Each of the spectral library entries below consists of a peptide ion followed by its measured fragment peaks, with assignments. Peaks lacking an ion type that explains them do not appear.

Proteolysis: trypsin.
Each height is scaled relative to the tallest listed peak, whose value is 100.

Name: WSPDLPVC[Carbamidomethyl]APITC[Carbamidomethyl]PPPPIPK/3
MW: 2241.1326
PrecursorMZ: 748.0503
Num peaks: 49
159.091 7 imm. W
169.097 3 int. AP
169.133 9 int. PV-CO
183.149 17 int. LP-CO
195.112 5 int. PP
197.128 7 int. PV
211.144 12 int. LP
213.086 16 int. PD
226.155 4 y2-H2O
232.074 4 int. C[Carbamidomethyl]A
244.165 25 y2
246.123 3 a2
262.085 6 int. TC[Carbamidomethyl]
274.118 7 b2
294.181 10 int. PIT-H2O
300.118 4 int. SPD
308.196 8 int. PPI
312.191 6 int. PIT
324.706 5 y6++
326.171 17 int. PDL
357.158 17 int. PVC[Carbamidomethyl]
373.234 16 y7++
405.249 11 int. PPPI
413.203 5 int. SPDL
428.195 17 int. PVC[Carbamidomethyl]A
454.301 3 y4
472.221 3 int. PITC[Carbamidomethyl]
486.197 3 b4
502.301 18 int. PPPPI
522.291 7 int. PDLPV
525.248 3 int. PVC[Carbamidomethyl]AP
551.354 37 y5
571.286 7 a5
581.269 6 b5-H2O
599.281 19 b5
608.843 3 y11++
638.333 6 int. PVC[Carbamidomethyl]API
648.407 33 y6
682.319 4 int. PDLPVC[Carbamidomethyl]
696.334 3 b6
745.459 100 y7
795.400 6 b7
905.490 16 y8
1006.538 21 y9
1026.474 10 b9
1119.622 4 y10
1216.675 27 y11
1287.722 4 y12
1447.740 3 y13
Est. probability: 0.99

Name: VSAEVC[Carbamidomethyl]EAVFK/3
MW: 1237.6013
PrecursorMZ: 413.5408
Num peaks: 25
102.055 39 imm. E
120.081 77 imm. F
129.102 100 y1-H2O
130.086 26 y1-NH3
133.043 52 imm. C(cam)
147.112 46 y1
159.112 12 a2
169.097 12 b2-H2O
187.107 9 b2
240.134 26 b3-H2O
258.145 12 b3
276.169 18 y2-H2O
288.118 25 int. SAE
294.180 61 y2
300.154 14 int. AEV
361.117 18 int. C[Carbamidomethyl]EA
369.175 10 b4-H2O
375.235 10 y3-H2O
387.186 35 b4
393.249 16 y3
464.285 27 y4
486.254 8 b5
575.317 12 y5-H2O
593.328 22 y5
753.352 11 y6
Est. probability: 0.99

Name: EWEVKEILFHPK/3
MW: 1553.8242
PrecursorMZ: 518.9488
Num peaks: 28
110.071 58 imm. H
120.081 63 imm. F
129.102 100 y1-H2O
130.086 10 y1-NH3
147.112 17 y1
159.091 10 imm. W
226.154 15 y2-H2O
228.170 10 int. VK
235.120 12 int. HP
244.165 76 y2
257.139 6 int. FH-CO
285.134 28 int. FH
288.134 11 a2
298.118 35 b2-H2O
357.211 7 int. EVK
363.212 7 y3-H2O
381.223 17 y3
398.218 31 int. LFH
427.160 31 b3-H2O
506.304 7 y8++
526.228 12 b4-H2O
528.291 31 y4
611.352 5 y10-H2O++
641.375 37 y5
754.458 15 y6
783.365 32 b6-H2O
883.503 15 y7
896.448 9 b7-H2O
Est. probability: 0.99

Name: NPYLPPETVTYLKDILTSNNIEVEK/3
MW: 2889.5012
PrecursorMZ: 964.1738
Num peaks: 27
212.102 32 b2
233.127 7 int. PY-CO
249.158 6 int. YL-CO
261.121 14 int. PY
276.157 4 y2
277.153 5 int. YL
316.127 8 int. SNN
347.171 5 a3
357.153 27 b3-H2O
358.136 41 b3-NH3
374.208 7 int. PYL
375.165 100 b3
425.201 4 int. PPET
460.252 12 a4
471.221 19 b4-NH3
488.249 29 b4
504.268 12 y4
524.267 5 int. PPETV
932.464 15 y8
1033.514 20 y9
1146.596 15 y10
1153.591 5 y20++
1193.613 7 y21-NH3++
1202.136 65 y21++
1259.680 19 y11
1374.710 14 y12
1502.780 5 y13
Est. probability: 0.99

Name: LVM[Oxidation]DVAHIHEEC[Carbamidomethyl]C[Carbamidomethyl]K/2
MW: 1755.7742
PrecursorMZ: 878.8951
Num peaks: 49
129.102 14 y1-H2O
130.086 10 y1-NH3
133.043 9 imm. C(cam)
147.113 10 y1
185.164 64 a2
209.103 5 int. AH
213.159 42 b2
251.150 5 int. HI
263.069 29 int. M[Oxidation]D
289.132 7 y2-H2O
307.142 39 y2
321.068 8 int. C[Carbamidomethyl]C[Carbamidomethyl]
360.193 18 b3
362.137 25 int. VM[Oxidation]D
411.223 17 b4-CH4SO
433.172 5 int. M[Oxidation]DVA
461.207 6 int. VM[Oxidation]DV
467.173 48 y3
475.221 33 b4
510.292 6 b5-CH4SO
556.732 6 y8++
578.201 10 y4-H2O
581.327 8 b6-CH4SO
596.216 29 y4
641.787 17 y10++
645.327 11 b6
707.245 5 y5-H2O
725.258 38 y5
740.816 24 y12-CH4SO++
754.391 11 a7
772.814 15 y12++
782.385 25 b7
831.470 20 b8-CH4SO
844.300 9 y6-H2O
846.895 57 precursor-CH4SO++
862.316 100 y6
895.473 18 b8
968.524 8 b9-CH4SO
975.400 54 y7
1032.525 8 b9
1097.577 9 b10-CH4SO
1112.460 59 y8
1161.572 8 b10
1183.496 64 y9
1226.612 9 b11-CH4SO
1282.562 14 y10
1290.620 7 b11
1397.589 16 y11
1480.620 17 y12-CH4SO
Est. probability: 0.99